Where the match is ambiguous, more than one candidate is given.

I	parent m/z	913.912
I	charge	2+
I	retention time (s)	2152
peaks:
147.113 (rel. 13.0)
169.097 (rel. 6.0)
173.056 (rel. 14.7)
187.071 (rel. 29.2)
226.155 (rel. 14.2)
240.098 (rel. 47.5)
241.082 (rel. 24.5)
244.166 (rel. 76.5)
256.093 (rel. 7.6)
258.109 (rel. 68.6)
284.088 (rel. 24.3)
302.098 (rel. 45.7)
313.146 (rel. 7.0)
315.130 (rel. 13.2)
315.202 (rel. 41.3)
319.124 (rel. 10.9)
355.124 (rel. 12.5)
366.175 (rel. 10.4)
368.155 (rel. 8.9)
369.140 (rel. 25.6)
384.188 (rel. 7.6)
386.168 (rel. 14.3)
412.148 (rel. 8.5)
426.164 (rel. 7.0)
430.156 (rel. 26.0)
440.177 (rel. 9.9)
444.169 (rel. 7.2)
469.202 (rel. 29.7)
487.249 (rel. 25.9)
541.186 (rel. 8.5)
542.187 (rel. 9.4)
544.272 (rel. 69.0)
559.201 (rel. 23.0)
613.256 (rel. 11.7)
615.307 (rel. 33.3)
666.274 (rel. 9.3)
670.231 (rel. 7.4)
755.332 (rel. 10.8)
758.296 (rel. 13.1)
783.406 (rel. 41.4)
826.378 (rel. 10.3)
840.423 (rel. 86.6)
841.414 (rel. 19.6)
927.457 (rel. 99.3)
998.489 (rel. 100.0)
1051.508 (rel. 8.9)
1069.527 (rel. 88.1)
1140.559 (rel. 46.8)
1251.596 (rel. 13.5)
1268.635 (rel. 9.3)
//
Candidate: DGEQEQAAASGPAAGGDAPK - firm
Mods: none; Theoretical neutral mass: 1825.8078 Da; Intensity explained: 86%; Bonds covered: 16 of 19; Species: Equus caballus; Measured neutral mass: 1825.809 Da; Order not shown by the fragments: D1-G2, P12-A13, G16-D17
Fragment ions:
m/z 147.113: y1
m/z 244.166: y2
m/z 315.202: y3
m/z 487.249: y5
m/z 544.272: y6
m/z 615.307: y7
m/z 783.406: y9
m/z 840.423: y10
m/z 927.457: y11
m/z 998.489: y12
m/z 1069.527: y13
m/z 1140.559: y14
m/z 1268.635: y15
m/z 173.056: b2
m/z 302.098: b3
m/z 430.156: b4
m/z 559.201: b5
m/z 758.296: b7
m/z 226.155: y2-18
m/z 1051.508: y13-18
m/z 1251.596: y15-17
m/z 284.088: b3-18
m/z 412.148: b4-18
m/z 541.186: b5-18
m/z 670.231: b6-17
m/z 169.097: int. PA
m/z 187.071: int. GE
m/z 240.098: int. EQ-18
m/z 258.109: int. EQ
m/z 315.130: int. GEQ
m/z 368.155: int. QEQ-18
m/z 386.168: int. QEQ
m/z 444.169: int. GEQE
m/z 469.202: int. PAAGGD

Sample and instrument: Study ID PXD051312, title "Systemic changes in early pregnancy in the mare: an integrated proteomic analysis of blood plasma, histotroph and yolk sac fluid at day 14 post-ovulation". The specimen is from Equus caballus. The peptides result from digestion with trypsin. The experiment used HCD for fragmentation.